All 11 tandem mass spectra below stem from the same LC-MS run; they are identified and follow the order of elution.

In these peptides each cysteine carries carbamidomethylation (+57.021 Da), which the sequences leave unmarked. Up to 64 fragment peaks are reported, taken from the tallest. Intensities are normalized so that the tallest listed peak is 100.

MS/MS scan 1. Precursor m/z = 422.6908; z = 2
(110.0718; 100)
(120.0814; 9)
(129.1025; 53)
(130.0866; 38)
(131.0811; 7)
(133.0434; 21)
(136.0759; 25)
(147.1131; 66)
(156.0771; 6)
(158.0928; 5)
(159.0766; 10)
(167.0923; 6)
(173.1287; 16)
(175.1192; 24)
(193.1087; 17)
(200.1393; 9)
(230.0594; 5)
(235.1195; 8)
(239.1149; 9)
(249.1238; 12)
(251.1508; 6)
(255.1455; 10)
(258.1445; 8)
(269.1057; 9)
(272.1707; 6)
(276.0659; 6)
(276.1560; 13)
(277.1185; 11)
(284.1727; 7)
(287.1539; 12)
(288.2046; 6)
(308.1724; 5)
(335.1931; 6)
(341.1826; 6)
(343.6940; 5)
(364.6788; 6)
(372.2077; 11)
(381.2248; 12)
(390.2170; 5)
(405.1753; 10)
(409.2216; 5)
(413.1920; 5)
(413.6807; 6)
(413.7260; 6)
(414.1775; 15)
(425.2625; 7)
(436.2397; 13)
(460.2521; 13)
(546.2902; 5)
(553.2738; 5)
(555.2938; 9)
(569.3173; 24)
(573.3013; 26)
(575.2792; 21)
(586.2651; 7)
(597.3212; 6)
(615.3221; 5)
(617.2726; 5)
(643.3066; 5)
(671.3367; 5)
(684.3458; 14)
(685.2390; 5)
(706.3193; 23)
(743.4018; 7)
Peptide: CDGSHLR
Est. probability: 98%
Mods: only the fixed ones
Mass error: +1.6 ppm
Intensity explained: 29%
Precursor neutral mass: 843.367 Da
Order not fixed by the main ion series: G3-S4
Peak labels: 110.0718 -> H immonium | 133.0434 -> a1 | 158.0928 -> y1-NH3 | 175.1192 -> y1 | 276.0659 -> b2 | 276.1560 -> y5-H2O++ | 288.2046 -> y2 | 413.6807 -> parent-H2O++ | 414.1775 -> parent-NH3++ | 425.2625 -> y3 | 569.3173 -> y5 | 684.3458 -> y6
Probably mixed in: TGIHTSTK, 2+, precursor 422.73. Ions: 147.1131 -> y1 | 159.0766 -> b2 | 335.1931 -> y3 | 409.2216 -> b4 | 436.2397 -> y4 | 573.3013 -> y5 | 743.4018 -> y7

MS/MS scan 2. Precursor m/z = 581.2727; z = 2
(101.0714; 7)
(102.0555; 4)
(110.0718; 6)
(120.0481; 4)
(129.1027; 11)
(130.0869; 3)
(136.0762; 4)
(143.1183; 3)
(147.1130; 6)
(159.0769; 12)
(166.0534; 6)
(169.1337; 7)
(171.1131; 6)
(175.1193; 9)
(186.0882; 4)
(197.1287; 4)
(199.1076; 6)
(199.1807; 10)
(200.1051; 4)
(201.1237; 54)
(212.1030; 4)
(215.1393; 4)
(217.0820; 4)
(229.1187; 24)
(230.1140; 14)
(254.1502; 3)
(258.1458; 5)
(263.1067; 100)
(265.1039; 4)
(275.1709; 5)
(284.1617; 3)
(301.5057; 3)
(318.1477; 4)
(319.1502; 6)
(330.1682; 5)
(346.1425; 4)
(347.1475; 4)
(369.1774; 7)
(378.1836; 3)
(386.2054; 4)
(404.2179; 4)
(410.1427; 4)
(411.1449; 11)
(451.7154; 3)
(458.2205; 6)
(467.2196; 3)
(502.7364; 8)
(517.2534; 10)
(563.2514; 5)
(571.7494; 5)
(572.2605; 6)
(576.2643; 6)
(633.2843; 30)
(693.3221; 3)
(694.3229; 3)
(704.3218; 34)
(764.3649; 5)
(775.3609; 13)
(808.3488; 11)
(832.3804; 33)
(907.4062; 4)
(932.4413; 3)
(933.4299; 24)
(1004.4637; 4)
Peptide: DLTGAAGGDEQK
Est. probability: 99%
Mods: none
Mass error: -0.1 ppm
Intensity explained: 54%
Precursor neutral mass: 1160.531 Da
Order not fixed by the main ion series: D1-L2, G8-D9
Peak labels: 101.0714 -> Q immonium | 102.0555 -> E immonium | 129.1027 -> y1-H2O | 130.0869 -> y1-NH3 | 147.1130 -> y1 | 159.0769 -> internal TG | 186.0882 -> internal AGG | 197.1287 -> internal LT-H2O | 200.1051 -> internal GAA | 201.1237 -> a2 | 212.1030 -> internal TGA-H2O | 215.1393 -> internal LT | 229.1187 -> b2 | 230.1140 -> internal TGA | 258.1458 -> y2-NH3 | 275.1709 -> y2 | 330.1682 -> b3 | 369.1774 -> b4-H2O | 386.2054 -> y3-H2O | 404.2179 -> y3 | 458.2205 -> b5 | 467.2196 -> y10++ | 576.2643 -> y5 | 633.2843 -> y6 | 704.3218 -> y7 | 775.3609 -> y8 | 832.3804 -> y9 | 933.4299 -> y10

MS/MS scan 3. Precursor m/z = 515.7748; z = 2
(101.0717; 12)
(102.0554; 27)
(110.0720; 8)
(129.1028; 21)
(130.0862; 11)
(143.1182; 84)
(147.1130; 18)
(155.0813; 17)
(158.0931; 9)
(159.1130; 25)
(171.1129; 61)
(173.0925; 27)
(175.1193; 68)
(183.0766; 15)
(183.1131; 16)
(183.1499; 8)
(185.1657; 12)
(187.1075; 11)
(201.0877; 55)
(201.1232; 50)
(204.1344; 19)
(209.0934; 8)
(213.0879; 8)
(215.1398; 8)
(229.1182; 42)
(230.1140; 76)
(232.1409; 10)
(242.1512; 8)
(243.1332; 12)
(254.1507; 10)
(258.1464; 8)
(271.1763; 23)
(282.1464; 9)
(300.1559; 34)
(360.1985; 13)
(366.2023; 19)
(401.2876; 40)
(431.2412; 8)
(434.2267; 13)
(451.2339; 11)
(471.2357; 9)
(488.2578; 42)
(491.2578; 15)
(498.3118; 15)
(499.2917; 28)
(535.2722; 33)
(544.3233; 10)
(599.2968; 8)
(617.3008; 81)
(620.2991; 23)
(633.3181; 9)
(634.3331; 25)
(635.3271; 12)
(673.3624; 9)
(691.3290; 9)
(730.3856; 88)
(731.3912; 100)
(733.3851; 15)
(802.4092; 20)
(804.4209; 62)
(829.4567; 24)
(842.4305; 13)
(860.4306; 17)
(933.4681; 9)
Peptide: AVEPVTTEGK
Est. probability: 99%
Mods: none
Mass error: +0.8 ppm
Intensity explained: 32%
Precursor neutral mass: 1029.535 Da
Order not fixed by the main ion series: A1-V2, T7-E8
Peak labels: 102.0554 -> E immonium | 129.1028 -> y1-H2O | 130.0862 -> y1-NH3 | 143.1182 -> a2 | 147.1130 -> y1 | 171.1129 -> b2 | 187.1075 -> y2-NH3 | 204.1344 -> y2 | 282.1464 -> b3-H2O | 300.1559 -> b3 | 366.2023 -> y7++ | 434.2267 -> y4 | 535.2722 -> y5 | 634.3331 -> y6 | 731.3912 -> y7 | 842.4305 -> y8-H2O | 860.4306 -> y8
Probably mixed in: EAVLEQQGR, 2+, precursor 515.27. Ions: 175.1193 -> y1 | 201.0877 -> b2 | 232.1409 -> y2 | 360.1985 -> y3 | 488.2578 -> y4 | 617.3008 -> y5 | 730.3856 -> y6 | 829.4567 -> y7

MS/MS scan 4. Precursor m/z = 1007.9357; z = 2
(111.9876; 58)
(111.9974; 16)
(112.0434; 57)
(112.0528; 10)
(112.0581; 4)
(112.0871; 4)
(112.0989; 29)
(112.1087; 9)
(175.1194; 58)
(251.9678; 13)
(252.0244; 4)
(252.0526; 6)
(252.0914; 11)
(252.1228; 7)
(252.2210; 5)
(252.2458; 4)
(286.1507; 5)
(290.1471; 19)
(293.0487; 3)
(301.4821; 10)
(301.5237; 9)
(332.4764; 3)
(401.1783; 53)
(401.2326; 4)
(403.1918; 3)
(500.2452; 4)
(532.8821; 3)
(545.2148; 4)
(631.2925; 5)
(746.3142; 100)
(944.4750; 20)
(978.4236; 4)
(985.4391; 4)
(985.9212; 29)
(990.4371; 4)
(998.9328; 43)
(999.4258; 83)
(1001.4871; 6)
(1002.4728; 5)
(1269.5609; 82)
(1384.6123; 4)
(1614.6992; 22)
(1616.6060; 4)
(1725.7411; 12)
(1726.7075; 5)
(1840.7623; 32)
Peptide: REDVMDATTSSQTSSEDR
Est. probability: 90%
Mods: none
Mass error: +1.1 ppm
Intensity explained: 60%
Precursor neutral mass: 2013.857 Da
Order not fixed by the main ion series: R1-E2, A7-E16
Peak labels: 112.0871 -> R-NH3 immonium | 175.1194 -> y1 | 286.1507 -> b2 | 290.1471 -> y2 | 401.1783 -> b3 | 500.2452 -> b4 | 631.2925 -> b5 | 746.3142 -> b6 | 978.4236 -> y9-H2O | 998.9328 -> parent-H2O++ | 999.4258 -> parent-NH3++ | 1269.5609 -> y12 | 1614.6992 -> y15 | 1725.7411 -> b16 | 1840.7623 -> b17

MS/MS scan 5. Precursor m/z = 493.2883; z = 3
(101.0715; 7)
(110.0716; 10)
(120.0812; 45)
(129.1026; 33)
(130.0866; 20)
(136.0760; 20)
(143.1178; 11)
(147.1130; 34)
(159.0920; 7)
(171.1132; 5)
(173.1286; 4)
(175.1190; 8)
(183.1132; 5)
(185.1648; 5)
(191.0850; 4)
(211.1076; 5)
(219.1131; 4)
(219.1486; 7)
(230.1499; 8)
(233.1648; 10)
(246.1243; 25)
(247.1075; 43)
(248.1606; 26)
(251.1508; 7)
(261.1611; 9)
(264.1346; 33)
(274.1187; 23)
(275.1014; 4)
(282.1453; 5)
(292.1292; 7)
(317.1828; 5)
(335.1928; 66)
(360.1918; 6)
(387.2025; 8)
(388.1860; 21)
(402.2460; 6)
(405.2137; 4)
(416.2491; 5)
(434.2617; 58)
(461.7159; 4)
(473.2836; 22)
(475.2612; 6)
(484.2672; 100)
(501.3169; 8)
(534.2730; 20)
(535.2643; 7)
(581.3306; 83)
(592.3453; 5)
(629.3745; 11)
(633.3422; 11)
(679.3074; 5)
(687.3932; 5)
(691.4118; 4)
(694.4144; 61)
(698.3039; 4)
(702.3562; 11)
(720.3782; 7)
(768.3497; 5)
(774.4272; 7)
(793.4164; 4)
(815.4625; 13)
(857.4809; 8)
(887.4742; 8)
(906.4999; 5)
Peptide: IVLHEVSAGVAQVR
Est. probability: 90%
Mods: none
Mass error: +1.2 ppm
Intensity explained: 8%
Precursor neutral mass: 1476.843 Da
Order not fixed by the main ion series: I1-E5, S7-A8, Q12-V13
Peak labels: 101.0715 -> Q immonium | 110.0716 -> H immonium | 175.1190 -> y1 | 185.1648 -> a2 | 402.2460 -> y3 | 473.2836 -> y4 | 592.3453 -> b5 | 629.3745 -> y6 | 691.4118 -> b6 | 906.4999 -> b9

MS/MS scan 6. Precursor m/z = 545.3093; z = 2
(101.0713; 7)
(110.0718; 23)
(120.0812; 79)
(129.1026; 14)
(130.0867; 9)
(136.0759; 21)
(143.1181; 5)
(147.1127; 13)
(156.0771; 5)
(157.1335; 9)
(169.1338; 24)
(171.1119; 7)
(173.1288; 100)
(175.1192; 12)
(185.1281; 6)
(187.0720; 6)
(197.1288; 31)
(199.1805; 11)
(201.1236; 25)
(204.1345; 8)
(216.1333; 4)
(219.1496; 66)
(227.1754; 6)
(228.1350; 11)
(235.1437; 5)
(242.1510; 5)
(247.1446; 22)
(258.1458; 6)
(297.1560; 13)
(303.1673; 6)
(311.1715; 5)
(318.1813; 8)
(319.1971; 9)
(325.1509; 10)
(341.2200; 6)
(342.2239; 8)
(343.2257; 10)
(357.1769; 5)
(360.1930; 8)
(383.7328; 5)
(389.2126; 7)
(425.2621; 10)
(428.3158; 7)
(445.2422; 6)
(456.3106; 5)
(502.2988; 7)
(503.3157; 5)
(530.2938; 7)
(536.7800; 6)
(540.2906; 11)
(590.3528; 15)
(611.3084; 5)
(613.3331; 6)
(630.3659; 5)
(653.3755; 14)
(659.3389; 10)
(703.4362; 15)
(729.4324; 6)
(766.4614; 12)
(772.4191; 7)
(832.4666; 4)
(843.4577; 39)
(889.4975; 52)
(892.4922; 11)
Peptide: SLGEISALTAK
Est. probability: 98%
Mods: none
Mass error: -3.4 ppm
Intensity explained: 30%
Precursor neutral mass: 1088.604 Da
Order not fixed by the main ion series: S1-L2, A7-L8, T9-A10
Peak labels: 129.1026 -> y1-H2O | 130.0867 -> y1-NH3 | 147.1127 -> y1 | 173.1288 -> a2 | 201.1236 -> b2 | 258.1458 -> b3 | 319.1971 -> y3 | 503.3157 -> y5 | 590.3528 -> y6 | 703.4362 -> y7 | 832.4666 -> y8 | 889.4975 -> y9

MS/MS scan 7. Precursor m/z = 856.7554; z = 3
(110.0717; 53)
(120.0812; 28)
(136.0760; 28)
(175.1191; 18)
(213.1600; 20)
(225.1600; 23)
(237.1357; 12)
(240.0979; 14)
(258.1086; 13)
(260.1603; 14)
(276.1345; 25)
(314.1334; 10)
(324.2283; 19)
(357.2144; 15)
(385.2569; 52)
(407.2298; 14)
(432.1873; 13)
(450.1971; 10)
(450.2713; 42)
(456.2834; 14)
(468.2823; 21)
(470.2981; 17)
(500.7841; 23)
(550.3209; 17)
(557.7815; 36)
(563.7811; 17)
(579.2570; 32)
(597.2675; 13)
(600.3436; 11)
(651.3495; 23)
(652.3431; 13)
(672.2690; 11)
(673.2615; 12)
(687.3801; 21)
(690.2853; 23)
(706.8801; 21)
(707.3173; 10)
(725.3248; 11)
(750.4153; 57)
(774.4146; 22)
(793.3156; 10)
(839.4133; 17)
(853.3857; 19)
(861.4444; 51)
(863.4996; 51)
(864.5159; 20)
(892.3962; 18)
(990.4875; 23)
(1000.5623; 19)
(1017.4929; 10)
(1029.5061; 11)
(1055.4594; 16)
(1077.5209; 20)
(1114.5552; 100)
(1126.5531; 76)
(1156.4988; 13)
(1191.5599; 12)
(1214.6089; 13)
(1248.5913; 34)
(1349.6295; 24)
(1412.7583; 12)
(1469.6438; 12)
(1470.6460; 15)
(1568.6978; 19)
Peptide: GAYSYNHVYTPTDVHLVIEYAR
Est. probability: 90%
Mods: none
Mass error: -0.0 ppm
Intensity explained: 30%
Precursor neutral mass: 2567.244 Da
Order not fixed by the main ion series: G1-V8, P11-D13, I18-A21
Peak labels: 110.0717 -> H immonium | 136.0760 -> Y immonium | 175.1191 -> y1 | 314.1334 -> internal PTD | 500.7841 -> y8++ | 550.3209 -> y9++ | 651.3495 -> y5 | 706.8801 -> y12++ | 750.4153 -> y6 | 853.3857 -> b15++ | 863.4996 -> y7 | 892.3962 -> b8 | 1000.5623 -> y8 | 1055.4594 -> b9 | 1156.4988 -> b10 | 1412.7583 -> y12 | 1469.6438 -> b13 | 1470.6460 -> b13 M+1 | 1568.6978 -> b14
Probably mixed in: EQFGNNPFSSLTGNSESSSSQPLR, 3+, precursor 857.40. Ions: 258.1086 -> b2 | 385.2569 -> y3 | 600.3436 -> y5 | 687.3801 -> y6 | 690.2853 -> b6 | 774.4146 -> y7 | 861.4444 -> y8 | 990.4875 -> y9 | 1077.5209 -> y10 | 1191.5599 -> y11 | 1248.5913 -> y12 | 1349.6295 -> y13

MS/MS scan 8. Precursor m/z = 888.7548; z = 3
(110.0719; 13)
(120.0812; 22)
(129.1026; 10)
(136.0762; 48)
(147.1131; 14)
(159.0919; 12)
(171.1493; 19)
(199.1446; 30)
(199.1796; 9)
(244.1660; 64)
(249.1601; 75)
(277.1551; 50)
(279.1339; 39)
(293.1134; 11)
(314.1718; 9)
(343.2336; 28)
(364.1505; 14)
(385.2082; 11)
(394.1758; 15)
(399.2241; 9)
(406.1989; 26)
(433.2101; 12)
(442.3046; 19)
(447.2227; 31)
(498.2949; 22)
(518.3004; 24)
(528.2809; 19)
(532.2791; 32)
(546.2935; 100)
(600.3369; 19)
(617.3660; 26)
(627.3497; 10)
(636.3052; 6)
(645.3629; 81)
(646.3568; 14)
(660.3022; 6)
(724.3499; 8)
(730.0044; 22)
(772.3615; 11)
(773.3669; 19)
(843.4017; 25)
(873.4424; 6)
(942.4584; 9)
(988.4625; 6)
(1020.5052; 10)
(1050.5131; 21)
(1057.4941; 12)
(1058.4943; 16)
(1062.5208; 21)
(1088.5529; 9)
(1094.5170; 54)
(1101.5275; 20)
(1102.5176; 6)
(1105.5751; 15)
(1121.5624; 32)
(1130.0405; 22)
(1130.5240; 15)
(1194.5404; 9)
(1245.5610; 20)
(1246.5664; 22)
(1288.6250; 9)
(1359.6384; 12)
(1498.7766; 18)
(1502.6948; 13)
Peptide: IYEAPDVM(+15.99)NLSQWSLQHEISCK
Est. probability: 90%
Mods: oxidation on M8
Mass error: +2.5 ppm
Intensity explained: 33%
Precursor neutral mass: 2663.243 Da
Order not fixed by the main ion series: I1-Y2, P5-D6, V7-L10, S11-W13, S14-Q16, E18-I19, S20-C21
Peak labels: 110.0719 -> H immonium | 129.1026 -> y1-H2O | 136.0762 -> Y immonium | 147.1131 -> y1 | 159.0919 -> W immonium | 249.1601 -> a2 | 277.1551 -> b2 | 364.1505 -> internal YEA | 394.1758 -> y3 | 406.1989 -> b3 | 636.3052 -> y5 | 773.3669 -> y6 | 988.4625 -> y16++ | 1062.5208 -> y18-CH4SO++ | 1094.5170 -> y18++ | 1101.5275 -> y9 | 1130.0405 -> y19++ | 1194.5404 -> y20++ | 1359.6384 -> b12-H2O | 1502.6948 -> y12

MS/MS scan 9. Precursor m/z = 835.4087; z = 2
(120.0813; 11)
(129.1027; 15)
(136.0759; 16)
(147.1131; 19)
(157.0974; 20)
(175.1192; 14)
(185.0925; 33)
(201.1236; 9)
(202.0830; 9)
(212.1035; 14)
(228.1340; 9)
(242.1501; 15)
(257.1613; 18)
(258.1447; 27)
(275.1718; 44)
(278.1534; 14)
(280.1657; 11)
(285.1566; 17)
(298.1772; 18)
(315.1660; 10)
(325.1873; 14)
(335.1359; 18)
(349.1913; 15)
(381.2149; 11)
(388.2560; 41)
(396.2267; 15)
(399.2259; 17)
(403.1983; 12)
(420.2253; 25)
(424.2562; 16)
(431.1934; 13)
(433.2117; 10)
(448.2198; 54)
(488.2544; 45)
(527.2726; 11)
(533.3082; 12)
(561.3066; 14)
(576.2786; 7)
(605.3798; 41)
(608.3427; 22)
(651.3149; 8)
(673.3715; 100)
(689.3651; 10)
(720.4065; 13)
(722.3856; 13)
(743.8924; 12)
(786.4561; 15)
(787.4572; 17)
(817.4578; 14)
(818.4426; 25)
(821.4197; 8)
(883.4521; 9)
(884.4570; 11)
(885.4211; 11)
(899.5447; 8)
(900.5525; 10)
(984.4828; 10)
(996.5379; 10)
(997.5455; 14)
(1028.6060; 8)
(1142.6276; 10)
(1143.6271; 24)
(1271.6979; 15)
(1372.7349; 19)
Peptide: NSLEEIVSFYPPM(+15.99)K
Est. probability: 90%
Mods: oxidation on M13
Mass error: -2.4 ppm
Intensity explained: 16%
Precursor neutral mass: 1668.803 Da
Order not fixed by the main ion series: N1-S2, E4-I6, S8-F9, P11-M13
Peak labels: 120.0813 -> F immonium | 129.1027 -> y1-H2O | 136.0759 -> Y immonium | 147.1131 -> y1 | 202.0830 -> b2 | 315.1660 -> b3 | 424.2562 -> y4-CH4SO | 488.2544 -> y4 | 651.3149 -> y5 | 821.4197 -> y7-CH4SO | 885.4211 -> y7 | 984.4828 -> y8
Probably mixed in: SPLTQDQLIPNLAMK, 2+, precursor 834.95. Ions: 185.0925 -> b2 | 278.1534 -> y2 | 298.1772 -> b3 | 349.1913 -> y3 | 399.2259 -> b4 | 673.3715 -> y6 | 786.4561 -> y7 | 883.4521 -> b8 | 899.5447 -> y8 | 996.5379 -> b9 | 1142.6276 -> y10

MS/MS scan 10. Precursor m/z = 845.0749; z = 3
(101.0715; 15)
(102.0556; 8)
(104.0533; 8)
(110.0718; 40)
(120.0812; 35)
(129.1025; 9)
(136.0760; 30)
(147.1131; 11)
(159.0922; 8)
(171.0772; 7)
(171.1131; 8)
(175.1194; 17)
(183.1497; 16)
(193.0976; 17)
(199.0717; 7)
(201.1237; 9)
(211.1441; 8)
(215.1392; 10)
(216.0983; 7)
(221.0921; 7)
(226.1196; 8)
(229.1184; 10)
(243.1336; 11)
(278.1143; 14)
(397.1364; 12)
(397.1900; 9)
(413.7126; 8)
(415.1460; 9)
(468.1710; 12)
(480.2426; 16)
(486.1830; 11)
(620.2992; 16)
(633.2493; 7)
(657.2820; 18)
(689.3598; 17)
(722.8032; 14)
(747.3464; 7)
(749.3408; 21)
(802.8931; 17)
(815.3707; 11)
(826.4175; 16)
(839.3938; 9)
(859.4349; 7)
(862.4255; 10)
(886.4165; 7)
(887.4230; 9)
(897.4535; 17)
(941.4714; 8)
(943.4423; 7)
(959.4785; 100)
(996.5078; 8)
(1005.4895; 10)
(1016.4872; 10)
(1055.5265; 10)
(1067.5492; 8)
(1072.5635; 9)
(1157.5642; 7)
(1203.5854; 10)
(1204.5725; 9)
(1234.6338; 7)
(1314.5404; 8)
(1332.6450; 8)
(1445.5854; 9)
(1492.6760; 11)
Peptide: GYGFVEYLHEEAAAVAHSELQGR
Est. probability: 99%
Mods: none
Mass error: -0.2 ppm
Intensity explained: 34%
Precursor neutral mass: 2532.203 Da
Order not fixed by the main ion series: G1-Y2, F4-V5, E6-Y7, H9-V15, S18-G22
Peak labels: 101.0715 -> Q immonium | 102.0556 -> E immonium | 110.0718 -> H immonium | 120.0812 -> F immonium | 136.0760 -> Y immonium | 175.1194 -> y1 | 193.0976 -> a2 | 221.0921 -> b2 | 278.1143 -> b3 | 413.7126 -> y7++ | 689.3598 -> y6 | 802.8931 -> y15++ | 826.4175 -> y7 | 839.3938 -> parent-NH3+++ | 859.4349 -> y16++ | 897.4535 -> y8 | 1005.4895 -> y18++

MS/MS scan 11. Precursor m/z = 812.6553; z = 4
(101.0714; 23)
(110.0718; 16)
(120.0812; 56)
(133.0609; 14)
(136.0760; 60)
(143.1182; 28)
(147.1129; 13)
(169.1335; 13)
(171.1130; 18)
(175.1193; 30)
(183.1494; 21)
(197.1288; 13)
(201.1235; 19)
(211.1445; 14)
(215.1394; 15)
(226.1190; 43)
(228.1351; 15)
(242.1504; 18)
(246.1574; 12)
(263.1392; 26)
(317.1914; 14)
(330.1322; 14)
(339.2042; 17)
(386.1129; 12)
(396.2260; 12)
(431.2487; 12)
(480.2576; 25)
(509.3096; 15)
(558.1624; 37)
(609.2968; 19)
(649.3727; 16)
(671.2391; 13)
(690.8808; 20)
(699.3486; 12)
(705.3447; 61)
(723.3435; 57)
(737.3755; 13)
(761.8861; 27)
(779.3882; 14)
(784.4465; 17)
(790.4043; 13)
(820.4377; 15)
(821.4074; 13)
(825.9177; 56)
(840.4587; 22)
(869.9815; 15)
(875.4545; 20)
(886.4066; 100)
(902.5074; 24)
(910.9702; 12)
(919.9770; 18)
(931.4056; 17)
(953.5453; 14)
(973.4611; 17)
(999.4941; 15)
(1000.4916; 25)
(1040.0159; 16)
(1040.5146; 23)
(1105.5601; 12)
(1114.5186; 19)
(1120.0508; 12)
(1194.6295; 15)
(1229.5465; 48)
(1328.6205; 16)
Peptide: GLPQLGTLGAGNHYAEIQVVDDIYNEYAAR
Est. probability: 99%
Mods: none
Mass error: -0.8 ppm
Intensity explained: 55%
Precursor neutral mass: 3246.592 Da
Order not fixed by the main ion series: G1-L2, P3-Q4, G6-E16, I17-Q18
Peak labels: 101.0714 -> Q immonium | 110.0718 -> H immonium | 136.0760 -> Y immonium | 143.1182 -> a2 | 171.1130 -> b2 | 175.1193 -> y1 | 183.1494 -> internal LP-CO | 197.1288 -> internal TL-H2O | 211.1445 -> internal LP | 215.1394 -> internal TL | 226.1190 -> internal PQ | 228.1351 -> internal QV | 242.1504 -> internal QL | 246.1574 -> y2 | 317.1914 -> y3 | 330.1322 -> internal VDD | 339.2042 -> internal LPQ | 396.2260 -> b4 | 480.2576 -> y4 | 509.3096 -> b5 | 609.2968 -> y5 | 649.3727 -> b7-H2O | 723.3435 -> y6 | 790.4043 -> b16++ | 825.9177 -> y14-H2O++ | 886.4066 -> y7 | 910.9702 -> b18++ | 999.4941 -> y8 | 1114.5186 -> y9 | 1229.5465 -> y10 | 1328.6205 -> y11

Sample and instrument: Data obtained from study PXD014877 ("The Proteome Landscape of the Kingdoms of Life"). The peptides come from proteins digested with trypsin. The spectra come from Q Exactive, and fragmentation was by HCD.